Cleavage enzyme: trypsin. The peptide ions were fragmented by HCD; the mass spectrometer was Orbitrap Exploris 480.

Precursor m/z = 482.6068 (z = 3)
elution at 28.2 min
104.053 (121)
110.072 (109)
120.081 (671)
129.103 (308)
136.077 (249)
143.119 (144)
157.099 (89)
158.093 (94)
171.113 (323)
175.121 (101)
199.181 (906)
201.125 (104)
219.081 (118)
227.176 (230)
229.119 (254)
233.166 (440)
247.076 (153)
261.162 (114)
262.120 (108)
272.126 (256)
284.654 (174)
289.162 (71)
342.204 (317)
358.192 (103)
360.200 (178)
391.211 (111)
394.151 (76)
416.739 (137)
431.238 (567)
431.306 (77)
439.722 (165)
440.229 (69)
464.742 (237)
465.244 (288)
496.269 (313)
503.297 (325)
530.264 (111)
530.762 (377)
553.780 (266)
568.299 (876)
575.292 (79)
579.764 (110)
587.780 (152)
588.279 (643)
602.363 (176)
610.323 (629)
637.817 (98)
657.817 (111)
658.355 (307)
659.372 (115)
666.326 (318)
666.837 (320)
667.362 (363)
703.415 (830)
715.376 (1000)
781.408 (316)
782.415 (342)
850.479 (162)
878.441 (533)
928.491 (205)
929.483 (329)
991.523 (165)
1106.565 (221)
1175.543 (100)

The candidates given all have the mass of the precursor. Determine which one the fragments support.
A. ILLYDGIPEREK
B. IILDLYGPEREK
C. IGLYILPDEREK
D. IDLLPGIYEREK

B, peptide IILDLYGPEREK. The b and y ion matches total 5 for A, 10 for B, 1 for C and 4 for D.

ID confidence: 99%
Fragment annotation:
658.355 → y5
715.376 → y6
358.192 → y6²⁺
878.441 → y7
439.722 → y7²⁺
991.523 → y8
496.269 → y8²⁺
553.780 → y9²⁺
610.323 → y10²⁺
227.176 → b2
129.103 → y1-H2O
199.181 → a2
342.204 → internal ILD
440.229 → internal GPER
136.077 → imm. Y